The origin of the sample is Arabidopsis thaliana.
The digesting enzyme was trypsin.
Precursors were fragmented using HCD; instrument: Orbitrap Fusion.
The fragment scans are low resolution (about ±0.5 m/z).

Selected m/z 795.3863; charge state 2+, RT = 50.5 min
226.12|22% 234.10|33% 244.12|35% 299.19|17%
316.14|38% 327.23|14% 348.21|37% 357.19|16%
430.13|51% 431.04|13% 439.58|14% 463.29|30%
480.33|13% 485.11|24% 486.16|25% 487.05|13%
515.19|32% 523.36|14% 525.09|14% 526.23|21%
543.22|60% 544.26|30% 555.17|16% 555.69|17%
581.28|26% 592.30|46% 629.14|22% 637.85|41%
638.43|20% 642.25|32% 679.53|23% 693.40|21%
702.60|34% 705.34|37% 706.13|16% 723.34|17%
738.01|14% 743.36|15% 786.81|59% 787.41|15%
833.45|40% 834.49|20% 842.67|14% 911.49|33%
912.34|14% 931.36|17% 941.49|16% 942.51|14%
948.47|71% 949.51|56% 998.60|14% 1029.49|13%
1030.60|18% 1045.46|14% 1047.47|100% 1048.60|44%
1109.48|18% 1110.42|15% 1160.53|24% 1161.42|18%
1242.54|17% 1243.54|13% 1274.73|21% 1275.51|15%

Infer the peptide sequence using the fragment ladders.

In neutral form, the 2+ precursor at m/z 795.3863 has a mass of 1588.758 Da.

y series, C-terminal end first, starting from the mass of water plus a proton (19.018):
y2 234.10: +215.08 = a mass that would fit K/Q + S, or N + T
y3 348.21: +114.11 = N
y4 463.29: +115.08 = D
y5 592.30: +129.01 = E
y6 705.34: +113.04 = L/I
y7 833.45: +128.11 = K/Q
y8 948.47: +115.02 = D
y9 1047.47: +99.00 = V
y10 1160.53: +113.06 = L/I
y11 1274.73: +114.20 = N
Gap from the last y ion to MH+: 315.04 = a mass that would fit E + W

b ladder (N-terminus first), start = proton (1.007):
b? 316.14: +315.13 = a mass that would fit E + W
b? 430.13: +113.99 = N
b? 543.22: +113.09 = L/I
b? 642.25: +99.03 = V
b? 998.60: +356.35 = a stretch of undetermined residues
b? 1242.54: +243.94 = a mass that would fit D + E, or F + P, or L/I + M, or M(+15.99) + P
Gap between the last b ion and the whole peptide (MH+, less water): 329.21 = a stretch of undetermined residues

What the steps support is (315.13 Da)NLVD(K/Q)LEDN(215.08 Da); they leave the rest open. Mass does not tell L from I, so L stands for either.

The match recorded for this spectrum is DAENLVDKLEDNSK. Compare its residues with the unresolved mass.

315.13: DAE, 315.107 by calculation
215.08: SK, 215.127 by calculation
Peptide mass: 1588.758 Da (calculated).

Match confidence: 99%
Fragment ions:
mz,ion
1047.47,y9
948.47,y8
543.22,b5
786.81,p-H2O^2+
430.13,b4
592.30,y5
1048.60,y9 isotope
637.85,y11^2+
833.45,y7
316.14,b3
348.21,y3
705.34,y6
702.60,y12^2+
234.10,y2
642.25,b6
463.29,y4
1160.53,y10
526.23,b5-NH3
1274.73,y11
834.49,y7 isotope
1161.42,y10 isotope
1109.48,b10-H2O
1242.54,b11
1110.42,b10-H2O isotope
998.60,b9
738.01,y13^2+
1029.49,y9-H2O
1243.54,b11 isotope
431.04,b4 isotope